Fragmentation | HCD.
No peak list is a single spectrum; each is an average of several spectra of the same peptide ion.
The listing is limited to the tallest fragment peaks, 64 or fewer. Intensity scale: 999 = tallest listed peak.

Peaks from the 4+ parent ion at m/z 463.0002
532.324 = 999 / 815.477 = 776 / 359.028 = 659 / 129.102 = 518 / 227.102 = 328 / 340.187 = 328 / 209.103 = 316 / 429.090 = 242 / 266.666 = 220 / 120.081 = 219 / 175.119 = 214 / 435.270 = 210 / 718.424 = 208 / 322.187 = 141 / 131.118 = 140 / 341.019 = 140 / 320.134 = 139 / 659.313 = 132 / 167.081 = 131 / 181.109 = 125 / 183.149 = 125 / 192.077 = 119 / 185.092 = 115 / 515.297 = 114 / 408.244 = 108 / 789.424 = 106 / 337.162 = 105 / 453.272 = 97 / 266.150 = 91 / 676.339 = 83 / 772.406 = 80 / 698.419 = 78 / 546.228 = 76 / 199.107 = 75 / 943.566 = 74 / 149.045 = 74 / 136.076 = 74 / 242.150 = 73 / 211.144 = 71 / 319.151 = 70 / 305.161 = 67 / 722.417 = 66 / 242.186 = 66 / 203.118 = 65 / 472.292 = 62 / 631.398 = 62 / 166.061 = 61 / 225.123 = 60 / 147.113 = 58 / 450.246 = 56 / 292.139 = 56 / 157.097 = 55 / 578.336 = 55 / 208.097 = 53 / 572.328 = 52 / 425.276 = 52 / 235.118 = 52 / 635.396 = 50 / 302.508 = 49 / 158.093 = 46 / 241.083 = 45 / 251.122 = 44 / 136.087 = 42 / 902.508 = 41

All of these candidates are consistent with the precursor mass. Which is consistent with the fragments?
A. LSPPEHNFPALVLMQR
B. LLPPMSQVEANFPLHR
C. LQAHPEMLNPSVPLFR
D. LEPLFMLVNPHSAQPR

Answer C: LQAHPEMLNPSVPLFR.

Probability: 99%
Marked peaks: 120.08 imm F, 157.10 int. PS-CO, 158.09 y1-NH3, 167.08 int. PS-H2O, 175.12 y1, 181.11 int. AH-CO, 183.15 int. PL-CO, 185.09 int. PS, 199.11 int. PE-CO, 209.10 int. AH, 211.14 int. PL, 225.12 b2-NH3, 227.10 int. PE, 235.12 int. HP, 242.15 b2, 266.67 y4²⁺, 305.16 y2-NH3, 322.19 y2, 337.16 int. QAH, 408.24 y7²⁺, 435.27 y3, 450.25 b4, 515.30 y4-NH3, 532.32 y4, 631.40 y5, 676.34 b6, 718.42 y6, 815.48 y7